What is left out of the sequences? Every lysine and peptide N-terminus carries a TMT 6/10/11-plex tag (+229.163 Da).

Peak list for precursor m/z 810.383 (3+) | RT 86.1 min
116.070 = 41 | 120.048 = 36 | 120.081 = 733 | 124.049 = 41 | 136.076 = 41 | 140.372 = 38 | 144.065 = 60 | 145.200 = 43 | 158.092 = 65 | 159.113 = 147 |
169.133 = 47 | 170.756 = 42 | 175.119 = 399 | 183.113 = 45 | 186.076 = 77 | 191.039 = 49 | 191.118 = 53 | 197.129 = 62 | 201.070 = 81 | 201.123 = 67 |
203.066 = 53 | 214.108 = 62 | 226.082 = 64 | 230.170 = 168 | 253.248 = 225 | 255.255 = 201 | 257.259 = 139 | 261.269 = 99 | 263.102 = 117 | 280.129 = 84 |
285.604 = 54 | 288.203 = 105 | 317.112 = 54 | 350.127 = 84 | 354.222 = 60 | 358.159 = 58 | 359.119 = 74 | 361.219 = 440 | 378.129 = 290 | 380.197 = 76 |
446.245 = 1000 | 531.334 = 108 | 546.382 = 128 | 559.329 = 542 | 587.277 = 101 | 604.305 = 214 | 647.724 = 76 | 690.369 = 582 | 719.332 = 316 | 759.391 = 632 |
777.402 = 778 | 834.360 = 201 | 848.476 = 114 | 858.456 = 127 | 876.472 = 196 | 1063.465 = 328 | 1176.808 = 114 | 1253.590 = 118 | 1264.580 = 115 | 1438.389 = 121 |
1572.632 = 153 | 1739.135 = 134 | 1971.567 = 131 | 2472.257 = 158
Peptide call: TDIMSVFDDLTQDDQDSVR
Chance of being right: 0.99
Mods: only the fixed ones
Chemical formula: C98[13C]4H162N25[15N]O40S
Monoisotopic mass: 2428.1267 Da
Explained intensity: 69%
Cleavages seen: 12 of 18
Organism: Pisum sativum
Measured neutral mass: 2428.127 Da
Order not shown by the fragments: T1-D2, F7-D9, T11-Q12, Q15-D16, S17-V18
Fragment annotation:
m/z 120.08: Imm-F
m/z 158.09: y1-NH3
m/z 175.12: y1
m/z 203.07: DS internal
m/z 230.17: cleaved tag
m/z 263.10: FD internal
m/z 359.12: QDD internal
m/z 361.22: y3
m/z 378.13: FDD internal
m/z 446.25: b2
m/z 531.33: a3
m/z 559.33: b3
m/z 587.28: y5-NH3
m/z 604.31: y5
m/z 690.37: b4
m/z 719.33: y6
m/z 759.39: b5-H2O
m/z 777.40: b5
m/z 834.36: y7
m/z 848.48: a6
m/z 858.46: b6-H2O
m/z 876.47: b6
m/z 1063.47: y9
m/z 1253.59: b9

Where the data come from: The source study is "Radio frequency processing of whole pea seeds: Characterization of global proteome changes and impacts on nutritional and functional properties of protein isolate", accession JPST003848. Source organism: Lathyrus oleraceus subsp. oleraceus. Sample conditions: material: seed protein isolate. enzyme=trypsin. MS used: Q Exactive.